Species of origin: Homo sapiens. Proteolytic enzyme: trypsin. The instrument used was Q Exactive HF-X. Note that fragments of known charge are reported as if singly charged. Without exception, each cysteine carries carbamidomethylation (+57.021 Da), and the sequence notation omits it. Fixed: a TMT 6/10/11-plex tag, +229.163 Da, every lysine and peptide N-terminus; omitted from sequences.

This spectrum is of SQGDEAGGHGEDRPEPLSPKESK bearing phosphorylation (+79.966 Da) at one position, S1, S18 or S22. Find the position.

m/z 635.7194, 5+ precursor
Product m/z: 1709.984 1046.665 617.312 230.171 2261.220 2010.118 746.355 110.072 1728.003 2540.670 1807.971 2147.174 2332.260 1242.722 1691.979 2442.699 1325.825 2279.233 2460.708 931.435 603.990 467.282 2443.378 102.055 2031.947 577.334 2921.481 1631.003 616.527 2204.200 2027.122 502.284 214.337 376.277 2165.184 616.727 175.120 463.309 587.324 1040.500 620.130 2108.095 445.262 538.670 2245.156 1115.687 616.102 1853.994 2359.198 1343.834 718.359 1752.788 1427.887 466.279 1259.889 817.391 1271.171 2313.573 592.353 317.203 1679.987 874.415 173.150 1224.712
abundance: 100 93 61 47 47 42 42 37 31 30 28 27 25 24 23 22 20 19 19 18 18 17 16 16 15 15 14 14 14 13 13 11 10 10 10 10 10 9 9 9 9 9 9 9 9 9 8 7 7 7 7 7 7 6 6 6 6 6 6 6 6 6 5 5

The site that agrees with y2 at 463.309, y3 at 592.353 and y5 at 1046.665 is S18 and not S22. Supporting ion data: b4 at 617.312, b5 at 746.355 and b8 at 931.435. Fit: S18, not S1. The site is S18, and the peptide is written SQGDEAGGHGEDRPEPLS(ph)PKESK.

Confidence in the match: very high
Ion assignments:
ion	m/z
immonium E	102.055
immonium H	110.072
intact tag	230.171
b1	317.203
y1	376.277
b2	445.262
y2	463.309
b3	502.284
y3	592.353
b4	617.312
a5	718.359
b5	746.355
b6	817.391
b7	874.415
b8	931.435
y5	1046.665
y6-H3PO4	1115.687
y8-H3PO4	1325.825